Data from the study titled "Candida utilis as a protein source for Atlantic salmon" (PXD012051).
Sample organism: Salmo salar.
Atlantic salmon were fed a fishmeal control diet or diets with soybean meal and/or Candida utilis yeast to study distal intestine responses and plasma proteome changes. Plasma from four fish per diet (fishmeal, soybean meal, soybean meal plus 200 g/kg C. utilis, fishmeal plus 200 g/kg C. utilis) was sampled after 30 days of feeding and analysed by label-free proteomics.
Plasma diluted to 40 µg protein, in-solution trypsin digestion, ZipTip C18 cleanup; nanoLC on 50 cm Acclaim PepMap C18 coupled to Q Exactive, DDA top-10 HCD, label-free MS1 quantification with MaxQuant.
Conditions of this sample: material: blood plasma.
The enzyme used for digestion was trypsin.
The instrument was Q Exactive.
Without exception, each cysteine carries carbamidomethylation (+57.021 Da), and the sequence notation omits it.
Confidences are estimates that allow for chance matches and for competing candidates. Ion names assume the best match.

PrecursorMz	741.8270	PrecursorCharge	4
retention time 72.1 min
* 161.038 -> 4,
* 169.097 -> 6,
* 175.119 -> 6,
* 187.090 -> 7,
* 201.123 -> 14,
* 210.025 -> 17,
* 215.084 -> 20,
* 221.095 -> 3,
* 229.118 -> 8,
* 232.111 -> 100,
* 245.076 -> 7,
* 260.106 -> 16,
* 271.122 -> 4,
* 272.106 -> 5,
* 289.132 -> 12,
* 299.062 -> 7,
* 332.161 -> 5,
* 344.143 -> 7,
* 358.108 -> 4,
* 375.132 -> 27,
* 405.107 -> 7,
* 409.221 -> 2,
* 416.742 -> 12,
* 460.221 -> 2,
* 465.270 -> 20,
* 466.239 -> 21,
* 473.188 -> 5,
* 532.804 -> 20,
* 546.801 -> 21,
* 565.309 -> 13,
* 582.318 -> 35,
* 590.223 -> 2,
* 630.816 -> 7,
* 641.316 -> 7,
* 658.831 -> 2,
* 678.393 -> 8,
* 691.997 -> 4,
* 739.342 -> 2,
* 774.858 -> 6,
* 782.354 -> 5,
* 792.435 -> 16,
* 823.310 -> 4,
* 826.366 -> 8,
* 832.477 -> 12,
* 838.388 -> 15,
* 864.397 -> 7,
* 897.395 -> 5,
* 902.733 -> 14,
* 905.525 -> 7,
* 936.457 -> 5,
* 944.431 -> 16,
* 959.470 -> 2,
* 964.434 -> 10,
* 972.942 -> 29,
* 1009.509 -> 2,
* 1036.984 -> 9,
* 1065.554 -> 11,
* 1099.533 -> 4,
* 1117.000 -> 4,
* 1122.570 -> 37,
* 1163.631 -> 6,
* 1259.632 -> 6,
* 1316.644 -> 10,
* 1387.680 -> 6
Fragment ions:
y1 +R 175.119
y3 +SF 409.221
y4 +G 466.239
y5 +V 565.309
y6 +L 678.393
y7 +N 792.435
y8 +I 905.525
y9 +C 1065.554
y10 +G 1122.570
y11 +H 1259.632
y12 +G 1316.644
y12++ 658.831
y13 +A 1387.680
y16++ +GAC 838.388
y18++ +PD 944.431
y19++ +G 972.942
y20++ +K 1036.984
y21++ +C 1117.000
y23+++ +DE 826.366
b2 +CV 260.106
b3 +D 375.132
y19-NH3++ 964.434
a2 232.111
int. DI-CO 201.123
int. DI 229.118
int. DE 245.076
int. CK 289.132
int. DID 344.143
int. DEC 405.107
int. DIDE 473.188
Assignment: CVDIDECKGPDGACAGHGCINLVGSFR
How sure: very strong, 99%
Chemical formula: C120H190N38O42S4
Theoretical neutral mass: 2963.2783 Da
Precursor error: +0.2 ppm
Matched intensity: 61%
Cleavages seen: 20 of 26
Stretches of unproven order: C1-V2, D5-E6, P10-D11, G12-C14, S25-F26